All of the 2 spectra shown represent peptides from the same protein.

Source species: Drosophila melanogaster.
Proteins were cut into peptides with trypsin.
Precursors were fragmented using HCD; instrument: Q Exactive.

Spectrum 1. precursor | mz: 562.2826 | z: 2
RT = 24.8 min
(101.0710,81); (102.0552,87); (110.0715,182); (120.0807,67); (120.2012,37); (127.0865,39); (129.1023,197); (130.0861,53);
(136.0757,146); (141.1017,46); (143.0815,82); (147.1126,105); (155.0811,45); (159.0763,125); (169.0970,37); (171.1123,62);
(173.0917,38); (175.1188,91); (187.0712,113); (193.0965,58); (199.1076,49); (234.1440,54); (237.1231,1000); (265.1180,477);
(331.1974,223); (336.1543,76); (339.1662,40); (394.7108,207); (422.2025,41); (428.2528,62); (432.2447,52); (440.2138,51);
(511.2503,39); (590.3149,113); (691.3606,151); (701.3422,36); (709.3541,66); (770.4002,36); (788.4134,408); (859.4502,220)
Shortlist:
  TYAPTGTTPSK 0.99
Explained peaks: 147.11: y1+, 234.14: y2+, 331.20: y3+, 432.24: y4+, 590.31: y6+, 691.36: y7+, 788.41: y8+, 394.71: y8++, 859.45: y9+, 265.12: b2+, 336.15: b3+, 129.10: y1-H2O+, 130.09: y1-NH3+, 770.40: y8-H2O+, 237.12: a2+, 141.10: int(AP-CO), 159.08: int(TG), 169.10: int(AP), 171.11: int(PT-CO), 199.11: int(PT), 136.08: immonium Y

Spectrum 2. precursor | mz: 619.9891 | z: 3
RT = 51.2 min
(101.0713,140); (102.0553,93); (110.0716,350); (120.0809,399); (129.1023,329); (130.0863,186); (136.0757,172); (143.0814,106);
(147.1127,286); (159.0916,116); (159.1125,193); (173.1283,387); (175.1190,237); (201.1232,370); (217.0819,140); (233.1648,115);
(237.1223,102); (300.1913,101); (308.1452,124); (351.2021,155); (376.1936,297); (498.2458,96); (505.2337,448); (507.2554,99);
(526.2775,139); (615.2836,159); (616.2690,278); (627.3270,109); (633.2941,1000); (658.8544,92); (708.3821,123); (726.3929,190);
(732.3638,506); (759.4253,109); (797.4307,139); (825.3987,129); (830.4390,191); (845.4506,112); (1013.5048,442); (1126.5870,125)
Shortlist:
  FIGHATVATDLVQESNR 0.99
Explained peaks: 175.12: y1+, 376.19: y3+, 505.23: y4+, 633.29: y5+, 732.36: y6+, 845.45: y7+, 526.28: b5+, 627.33: b6+, 726.39: b7+, 797.43: b8+, 1013.50: b10+, 507.26: b10++, 1126.59: b11+, 615.28: y5-H2O+, 616.27: y5-NH3+, 308.15: y5-H2O++, 708.38: b7-H2O+, 498.25: b10-H2O++, 233.16: a2+, 173.13: int(TV-CO), 201.12: int(TV), 217.08: int(TD), 101.07: immonium Q, 102.06: immonium E, 110.07: immonium H, 120.08: immonium F

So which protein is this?
Kinesin-like protein Klp61F (Klp61F, P46863).

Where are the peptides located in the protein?
FIGHATVATDLVQESNR (880-896), TYAPTGTTPSK (926-936).

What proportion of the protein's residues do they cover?
28/1066 residues (3%).